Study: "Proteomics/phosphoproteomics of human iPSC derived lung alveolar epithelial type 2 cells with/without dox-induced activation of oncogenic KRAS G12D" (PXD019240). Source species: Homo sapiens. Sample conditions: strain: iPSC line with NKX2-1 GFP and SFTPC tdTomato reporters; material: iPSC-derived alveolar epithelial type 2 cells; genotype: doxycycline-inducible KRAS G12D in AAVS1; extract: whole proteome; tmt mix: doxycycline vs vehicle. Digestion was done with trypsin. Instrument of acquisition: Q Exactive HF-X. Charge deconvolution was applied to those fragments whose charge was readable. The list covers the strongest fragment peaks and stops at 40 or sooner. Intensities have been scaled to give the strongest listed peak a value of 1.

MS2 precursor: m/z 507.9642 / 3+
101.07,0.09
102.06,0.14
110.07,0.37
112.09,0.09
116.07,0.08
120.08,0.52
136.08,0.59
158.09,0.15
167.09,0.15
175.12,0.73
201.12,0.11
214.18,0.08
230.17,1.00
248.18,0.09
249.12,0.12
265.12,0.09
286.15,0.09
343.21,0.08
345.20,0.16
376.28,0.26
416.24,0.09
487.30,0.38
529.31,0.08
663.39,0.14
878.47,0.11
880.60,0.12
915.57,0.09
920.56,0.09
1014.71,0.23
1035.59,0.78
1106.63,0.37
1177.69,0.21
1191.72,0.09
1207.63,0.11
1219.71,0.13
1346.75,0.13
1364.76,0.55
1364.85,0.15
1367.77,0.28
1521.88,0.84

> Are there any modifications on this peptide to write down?
Yes. On the peptide: a TMT 6/10/11-plex tag on the N-terminus and a TMT 6/10/11-plex tag on K4.

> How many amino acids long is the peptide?
The peptide is 9 residues long.

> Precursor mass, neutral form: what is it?
The expression (m/z − 1.00728) × 3 evaluates to 1520.871 Da.

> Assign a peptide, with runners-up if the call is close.
(+229.16)-DAFK(+229.16)DALQR
Match confidence: 99%

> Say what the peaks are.
101.07 imm(Q), 112.09 imm(R-NH3), 120.08 imm(F), 158.09 y1-NH3, 175.12 y1, 230.17 intact tag, 286.15 y2-NH3, 345.20 b1, 416.24 b2, 487.30 y4, 920.56 b4, 1035.59 b5, 1106.63 b6, 1177.69 y8, 1191.72 a7, 1219.71 b7, 1521.88 precursor

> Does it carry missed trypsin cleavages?
Missed cleavages: 1; C-terminal to K4.

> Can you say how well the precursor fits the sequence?
The expected m/z is 507.9645, making the error -0.6 ppm.

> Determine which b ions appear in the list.
b1, b2, b4, b5, b6 and b7.

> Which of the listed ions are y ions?
y1, y4 and y8.